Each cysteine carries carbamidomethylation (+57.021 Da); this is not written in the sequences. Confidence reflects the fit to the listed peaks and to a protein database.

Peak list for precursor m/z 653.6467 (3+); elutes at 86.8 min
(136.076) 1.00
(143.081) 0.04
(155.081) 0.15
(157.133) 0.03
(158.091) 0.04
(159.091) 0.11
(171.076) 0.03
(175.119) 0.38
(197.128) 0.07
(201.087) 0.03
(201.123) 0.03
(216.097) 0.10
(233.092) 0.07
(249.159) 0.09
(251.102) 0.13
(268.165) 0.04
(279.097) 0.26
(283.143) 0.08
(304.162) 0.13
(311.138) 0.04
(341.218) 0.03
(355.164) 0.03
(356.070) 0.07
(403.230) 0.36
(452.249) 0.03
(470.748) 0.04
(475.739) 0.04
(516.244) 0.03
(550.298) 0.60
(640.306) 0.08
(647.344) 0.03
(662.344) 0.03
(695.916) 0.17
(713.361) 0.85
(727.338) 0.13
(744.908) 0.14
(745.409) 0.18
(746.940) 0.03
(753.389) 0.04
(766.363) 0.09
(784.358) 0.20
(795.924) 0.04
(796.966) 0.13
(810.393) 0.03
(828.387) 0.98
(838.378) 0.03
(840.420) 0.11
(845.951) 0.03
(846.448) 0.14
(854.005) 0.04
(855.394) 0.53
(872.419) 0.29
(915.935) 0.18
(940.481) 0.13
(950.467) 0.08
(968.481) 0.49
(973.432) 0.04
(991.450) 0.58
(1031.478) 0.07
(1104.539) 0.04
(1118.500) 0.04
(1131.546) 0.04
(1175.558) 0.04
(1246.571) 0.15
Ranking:
#1 GASPDRAEALYDYFVER, almost certain
Calculated monoisotopic mass: 1957.9170 Da; Mass error: +0.6 ppm; Explained intensity: 76%; Protein: D-aminoacyl-tRNA deacylase (dtd, P0A6M6); Protein positions: 96-112; Observed mass: 1957.918 Da; Residues the ladder does not order: G1-A2, P4-E8
Peak identities: 175.12 = y1+ | 304.16 = y2+ | 403.23 = y3+ | 550.30 = y4+ | 713.36 = y5+ | 828.39 = y6+ | 991.45 = y7+ | 1104.54 = y8+ | 872.42 = y14++ | 915.94 = y15++ | 216.10 = b3+ | 784.36 = b8+ | 855.39 = b9+ | 968.48 = b10+ | 1131.55 = b11+ | 1246.57 = b12+ | 158.09 = y1-NH3+ | 973.43 = y7-H2O+ | 950.47 = b10-H2O+ | 475.74 = b10-H2O++ | 940.48 = a10+ | 201.09 = int AE | 251.10 = int YD-CO | 279.10 = int YD | 283.14 = int YF-CO | 311.14 = int YF | 640.31 = int PDRAEA | 136.08 = Y immonium

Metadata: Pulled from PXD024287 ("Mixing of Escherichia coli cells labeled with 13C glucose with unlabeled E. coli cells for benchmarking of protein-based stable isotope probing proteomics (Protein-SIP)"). The analysed material came from Escherichia coli. Experimental condition: strain: K-12; material: cell pellet; medium: M9 minimal medium with glucose. Peptides were produced with trypsin as the protease. Recorded with HCD fragmentation (instrument: Q Exactive Plus).